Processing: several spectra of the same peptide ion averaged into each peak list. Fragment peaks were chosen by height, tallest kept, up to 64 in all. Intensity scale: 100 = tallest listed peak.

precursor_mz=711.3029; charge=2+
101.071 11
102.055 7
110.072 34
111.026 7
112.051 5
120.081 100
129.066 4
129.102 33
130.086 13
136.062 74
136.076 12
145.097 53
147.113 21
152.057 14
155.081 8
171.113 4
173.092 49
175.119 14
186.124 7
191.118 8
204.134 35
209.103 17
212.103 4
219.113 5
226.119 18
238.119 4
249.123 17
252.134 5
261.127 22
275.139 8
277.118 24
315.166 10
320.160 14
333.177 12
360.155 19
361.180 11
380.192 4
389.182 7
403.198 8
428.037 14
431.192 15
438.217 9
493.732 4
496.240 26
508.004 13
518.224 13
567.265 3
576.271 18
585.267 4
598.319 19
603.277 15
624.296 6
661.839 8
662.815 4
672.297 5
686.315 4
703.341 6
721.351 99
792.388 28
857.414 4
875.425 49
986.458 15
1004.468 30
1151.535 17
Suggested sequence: TAFET(ph)APQYEGK - 99%
Modified residues: phosphorylation on T5
Molecular formula: C60H89N14O24P
Matched intensity: 70%
Bonds covered: 9 of 11
Protein match: Ketol-acid reductoisomerase (NADP(+)) (ilvC, P05793)
Position in protein: 337-348
Peak identities:
101.071: Q immonium
102.055: E immonium
120.081: F immonium
129.102: y1-H2O
130.086: y1-NH3
136.076: Y immonium
145.097: a2
147.113: y1
155.081: b2-H2O
173.092: b2
186.124: y2-H2O
191.118: int(AF-CO)
204.134: y2
219.113: int(AF)
226.119: int(PQ)
249.123: int(FE-CO)
277.118: int(FE)
315.166: y3-H2O
320.160: b3
333.177: y3
361.180: y6^2+
389.182: int(PQY)
431.192: b4-H2O
438.217: y8-H3PO4^2+
496.240: y4
518.224: int(PQYE)
576.271: y10-H3PO4^2+
603.277: b6-H3PO4
624.296: y5
703.341: y6-H2O
721.351: y6
792.388: y7
875.425: y8-H3PO4
1004.468: y9-H3PO4
1151.535: y10-H3PO4

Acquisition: Organism: Escherichia coli. The spectra were recorded with HCD fragmentation.